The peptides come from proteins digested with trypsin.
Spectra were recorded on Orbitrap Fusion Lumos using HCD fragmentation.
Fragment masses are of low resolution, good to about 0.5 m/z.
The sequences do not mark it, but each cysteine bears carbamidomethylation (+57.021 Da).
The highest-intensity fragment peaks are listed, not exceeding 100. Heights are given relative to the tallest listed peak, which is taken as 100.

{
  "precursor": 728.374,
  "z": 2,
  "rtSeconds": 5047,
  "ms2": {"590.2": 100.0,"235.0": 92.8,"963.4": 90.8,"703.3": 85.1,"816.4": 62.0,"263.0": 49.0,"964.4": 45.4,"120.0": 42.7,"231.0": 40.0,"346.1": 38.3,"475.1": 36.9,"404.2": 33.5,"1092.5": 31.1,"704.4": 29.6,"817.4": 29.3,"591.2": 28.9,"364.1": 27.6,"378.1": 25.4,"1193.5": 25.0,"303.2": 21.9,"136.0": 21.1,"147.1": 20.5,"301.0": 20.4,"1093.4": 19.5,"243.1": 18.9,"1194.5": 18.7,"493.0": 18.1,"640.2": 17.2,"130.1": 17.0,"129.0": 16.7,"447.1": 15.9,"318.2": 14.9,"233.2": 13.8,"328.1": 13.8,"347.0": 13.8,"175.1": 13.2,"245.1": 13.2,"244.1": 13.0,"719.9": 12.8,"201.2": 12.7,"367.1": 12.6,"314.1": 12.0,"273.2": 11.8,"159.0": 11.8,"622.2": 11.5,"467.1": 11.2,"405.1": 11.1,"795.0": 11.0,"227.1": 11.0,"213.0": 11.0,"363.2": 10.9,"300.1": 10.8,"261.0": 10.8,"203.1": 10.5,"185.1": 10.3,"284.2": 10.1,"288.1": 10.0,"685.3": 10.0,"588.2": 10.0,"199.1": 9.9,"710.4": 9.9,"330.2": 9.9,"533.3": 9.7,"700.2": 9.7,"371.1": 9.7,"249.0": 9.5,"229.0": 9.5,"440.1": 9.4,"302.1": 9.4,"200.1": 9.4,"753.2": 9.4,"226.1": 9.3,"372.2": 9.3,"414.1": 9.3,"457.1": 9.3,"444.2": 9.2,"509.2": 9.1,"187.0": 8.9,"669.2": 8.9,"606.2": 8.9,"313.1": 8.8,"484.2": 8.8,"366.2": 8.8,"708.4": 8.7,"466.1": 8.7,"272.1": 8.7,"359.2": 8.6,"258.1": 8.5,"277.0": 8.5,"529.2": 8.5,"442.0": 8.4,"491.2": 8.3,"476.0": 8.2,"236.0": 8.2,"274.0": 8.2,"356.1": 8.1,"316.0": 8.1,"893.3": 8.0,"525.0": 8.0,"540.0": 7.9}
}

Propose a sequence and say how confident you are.
DFTEFILGETGVK
Confidence in the match: confident
Competing matches: n/a

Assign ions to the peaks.
y_6 = 590.2, a_2 = 235.0, y_9 = 963.4, y_7 = 703.3, y_8 = 816.4, b_2 = 263.0, y_9 M+1 = 964.4, imm F = 120.0, b_3-18 = 346.1, b_4-18 = 475.1, y_4 = 404.2, y_10 = 1092.5, y_7 M+1 = 704.4, y_8 M+1 = 817.4, y_6 M+1 = 591.2, b_3 = 364.1, y_11 = 1193.5, y_3 = 303.2, y_1 = 147.1, y_10 M+1 = 1093.4, y_11 M+1 = 1194.5, b_4 = 493.0, b_5 = 640.2, y_1-17 = 130.1, y_1-18 = 129.0, b_2-18 = 245.1, b_5-18 = 622.2, y_4 M+1 = 405.1, y_7-18 = 685.3, y_5 = 533.3, y_2-17 = 229.0, b_6 = 753.2, b_4-18 M+1 = 476.0

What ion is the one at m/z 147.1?
The identity of the m/z 147.1 peak is y_1: the last residue (K), charge 1+.

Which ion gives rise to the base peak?
m/z 590.2 is labelled y_6, which refers to the last 6 residues (GETGVK), charge 1+.

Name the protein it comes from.
protein disulfide-isomerase (A0A913Y074), residues 124 to 136.

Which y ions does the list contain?
y1, y3, y4, y5, y6, y7, y8, y9, y10 and y11.